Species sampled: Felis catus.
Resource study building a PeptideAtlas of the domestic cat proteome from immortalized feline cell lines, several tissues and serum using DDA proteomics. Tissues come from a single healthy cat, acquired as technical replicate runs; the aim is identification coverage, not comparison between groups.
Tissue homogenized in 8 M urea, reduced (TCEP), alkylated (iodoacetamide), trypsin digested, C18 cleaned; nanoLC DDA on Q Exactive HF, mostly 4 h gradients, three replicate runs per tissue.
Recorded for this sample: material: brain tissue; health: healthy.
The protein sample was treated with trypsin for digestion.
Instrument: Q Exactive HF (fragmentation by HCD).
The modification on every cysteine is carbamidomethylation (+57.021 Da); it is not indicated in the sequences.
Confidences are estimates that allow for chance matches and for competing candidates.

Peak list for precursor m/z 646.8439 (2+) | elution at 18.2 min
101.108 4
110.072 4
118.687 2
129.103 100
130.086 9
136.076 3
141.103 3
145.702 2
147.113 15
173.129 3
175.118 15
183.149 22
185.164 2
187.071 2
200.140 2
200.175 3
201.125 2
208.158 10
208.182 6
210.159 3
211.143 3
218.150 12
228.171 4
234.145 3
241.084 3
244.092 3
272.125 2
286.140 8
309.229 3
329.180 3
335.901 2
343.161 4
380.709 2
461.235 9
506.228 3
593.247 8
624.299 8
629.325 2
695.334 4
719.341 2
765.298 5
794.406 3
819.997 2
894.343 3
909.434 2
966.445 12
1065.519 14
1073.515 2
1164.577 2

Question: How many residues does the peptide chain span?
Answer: It contains 12 residues.

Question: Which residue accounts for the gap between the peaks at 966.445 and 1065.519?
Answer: Gap of 99.074 observed, consistent with residue mass 99.068 for valine (V).

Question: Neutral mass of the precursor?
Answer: 1291.673 Da, found by subtracting 1.00728 from the m/z and multiplying the difference by 2.

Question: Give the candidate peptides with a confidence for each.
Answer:
- KVVGDVAYNEAK: 99%

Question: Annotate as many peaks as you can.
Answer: 101.108 (a1), 129.103 (y1-H2O), 130.086 (y1-NH3), 136.076 (immonium Y), 147.113 (y1), 200.140 (y2-H2O), 200.175 (a2), 201.125 (y2-NH3), 210.159 (b2-H2O), 211.143 (b2-NH3), 218.150 (y2), 228.171 (b2), 272.125 (int(VGD)), 286.140 (int(DVA)), 309.229 (b3-H2O), 329.180 (y3-H2O), 343.161 (int(GDVA)), 461.235 (y4), 624.299 (y5), 695.334 (y6), 794.406 (y7), 909.434 (y8), 966.445 (y9), 1065.519 (y10), 1164.577 (y11)

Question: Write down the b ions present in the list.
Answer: b2.

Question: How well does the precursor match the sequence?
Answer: Expected m/z 646.8459; deviation -3.1 ppm.

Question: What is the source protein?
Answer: C-1-tetrahydrofolate synthase, cytoplasmic (MTHFD1, A0ABI8A560), residues 251 to 262.

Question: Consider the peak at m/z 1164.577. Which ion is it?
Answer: For m/z 1164.577, the assignment is y11: the last 11 residues (VVGDVAYNEAK), charge 1+.